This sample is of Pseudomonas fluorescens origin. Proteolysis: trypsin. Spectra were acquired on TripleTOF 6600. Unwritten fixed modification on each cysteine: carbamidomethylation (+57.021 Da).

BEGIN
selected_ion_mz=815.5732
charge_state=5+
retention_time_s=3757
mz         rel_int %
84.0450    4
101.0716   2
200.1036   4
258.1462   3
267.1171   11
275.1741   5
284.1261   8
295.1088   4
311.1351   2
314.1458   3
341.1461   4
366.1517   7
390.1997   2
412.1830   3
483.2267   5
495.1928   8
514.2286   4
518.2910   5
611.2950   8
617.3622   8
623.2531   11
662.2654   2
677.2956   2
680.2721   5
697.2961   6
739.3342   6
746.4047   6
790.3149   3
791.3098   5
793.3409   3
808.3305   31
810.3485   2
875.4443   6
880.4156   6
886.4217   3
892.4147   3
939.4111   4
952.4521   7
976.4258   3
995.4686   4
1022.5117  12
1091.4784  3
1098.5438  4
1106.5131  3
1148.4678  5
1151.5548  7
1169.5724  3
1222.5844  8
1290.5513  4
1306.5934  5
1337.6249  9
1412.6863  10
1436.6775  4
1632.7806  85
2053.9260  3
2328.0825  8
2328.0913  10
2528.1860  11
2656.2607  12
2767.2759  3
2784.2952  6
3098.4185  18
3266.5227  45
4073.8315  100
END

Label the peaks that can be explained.
275.1741 y2, 390.1997 y3, 518.2910 y4, 617.3622 y5, 746.4047 y6, 875.4443 y7, 1022.5117 y8, 1151.5548 y9, 1222.5844 y10, 1337.6249 y11, 1436.6775 y12, 2328.0913 y20, 2528.1860 y22, 2656.2607 y23, 2784.2952 y24, 952.4521 y25³⁺, 3098.4185 y28, 3266.5227 y30, 295.1088 b2, 366.1517 b3, 495.1928 b4, 623.2531 b5, 680.2721 b6, 808.3305 b7, 976.4258 b9, 1148.4678 b11, 1290.5513 b13, 258.1462 y2-NH3, 1632.7806 y14-H2O, 2767.2759 y24-NH3, 662.2654 b6-H2O, 790.3149 b7-H2O, 791.3098 b7-NH3, 267.1171 a2, 4073.8315 prec, 200.1036 int(AQ), 284.1261 int(PAD), 314.1458 int(QGQ), 341.1461 int(PADG), 412.1830 int(QPAD), 84.0450 immonium E-H2O, 101.0716 immonium Q

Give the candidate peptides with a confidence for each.
- MYAEQGQPADGAAQQAEPEAKHDDVVDAEFEEVKDQK (prob. 0.99)

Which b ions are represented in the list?
b2, b3, b4, b5, b6, b7, b9, b11 and b13.